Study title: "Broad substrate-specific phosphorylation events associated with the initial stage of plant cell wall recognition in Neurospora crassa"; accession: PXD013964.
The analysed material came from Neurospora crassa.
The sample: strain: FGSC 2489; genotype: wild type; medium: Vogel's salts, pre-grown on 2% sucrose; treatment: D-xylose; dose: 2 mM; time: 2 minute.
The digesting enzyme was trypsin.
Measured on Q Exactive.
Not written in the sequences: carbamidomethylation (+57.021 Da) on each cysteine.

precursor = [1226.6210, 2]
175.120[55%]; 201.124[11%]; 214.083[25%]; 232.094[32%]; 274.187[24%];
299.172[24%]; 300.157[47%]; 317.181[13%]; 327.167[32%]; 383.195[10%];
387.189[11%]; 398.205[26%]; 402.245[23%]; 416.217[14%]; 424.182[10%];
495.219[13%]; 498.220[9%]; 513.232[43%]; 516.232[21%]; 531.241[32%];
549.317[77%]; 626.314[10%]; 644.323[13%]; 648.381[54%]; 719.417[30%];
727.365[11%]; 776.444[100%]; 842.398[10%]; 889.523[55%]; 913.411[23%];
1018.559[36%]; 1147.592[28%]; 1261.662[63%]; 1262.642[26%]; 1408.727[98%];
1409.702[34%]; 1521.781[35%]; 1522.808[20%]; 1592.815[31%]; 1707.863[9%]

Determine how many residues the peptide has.
It has 23 residues.

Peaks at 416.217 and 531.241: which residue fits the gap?
Peak-to-peak difference 115.024; matches aspartate (D), residue mass 115.027.

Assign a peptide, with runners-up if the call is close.
#1 SGSLADLTDALFNEELGAVFQVR (prob. 0.99)

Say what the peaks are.
175.120 is y1 | 201.124 is internal SL | 214.083 is b3-H2O | 232.094 is b3 | 274.187 is y2 | 300.157 is internal LAD | 327.167 is b4-H2O | 387.189 is internal SLAD | 398.205 is b5-H2O | 402.245 is y3 | 416.217 is b5 | 513.232 is b6-H2O | 531.241 is b6 | 549.317 is y4 | 626.314 is b7-H2O | 644.323 is b7 | 648.381 is y5 | 719.417 is y6 | 727.365 is b8-H2O | 776.444 is y7 | 842.398 is b9-H2O | 889.523 is y8 | 913.411 is b10-H2O | 1018.559 is y9 | 1147.592 is y10 | 1261.662 is y11 | 1408.727 is y12 | 1521.781 is y13 | 1592.815 is y14 | 1707.863 is y15